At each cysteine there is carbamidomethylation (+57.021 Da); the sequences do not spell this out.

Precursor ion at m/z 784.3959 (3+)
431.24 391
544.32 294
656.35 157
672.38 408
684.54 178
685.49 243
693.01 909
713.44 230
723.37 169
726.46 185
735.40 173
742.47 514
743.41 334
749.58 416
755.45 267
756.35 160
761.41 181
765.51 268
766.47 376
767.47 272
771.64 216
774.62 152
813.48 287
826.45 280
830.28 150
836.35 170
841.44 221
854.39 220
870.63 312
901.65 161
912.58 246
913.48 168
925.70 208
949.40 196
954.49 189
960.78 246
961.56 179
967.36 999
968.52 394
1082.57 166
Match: EFDGYEIIPTVSSGLAQIQQR [0.90]
Modified residues: none
Chemical formula: C104H163N27O35
Error: -6.2 ppm
Share of listed intensity explained: 46%
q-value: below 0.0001
Neutral mass: 2350.166 Da
Order not shown by the fragments: E1-Y5, E6-I7, P9-S13, G14-L15, Q19-R21
Fragment matches:
y3 +QQR: 431.24
y4 +I: 544.32
y5 +Q: 672.38
y6 +A: 743.41
y8 +GL: 913.48
y13++: 693.01
y14++ +I: 749.58
y16++ +EI: 870.63
b7: 854.39
b8 +I: 967.36
b7-H2O: 836.35
b8-H2O: 949.40
b8 iso1: 968.52

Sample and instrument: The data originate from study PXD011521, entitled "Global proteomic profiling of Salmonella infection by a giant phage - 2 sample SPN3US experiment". Peptides were generated by digestion with trypsin. The instrument used was LTQ Orbitrap Velos. Expect fragment mass errors of up to 0.5 m/z.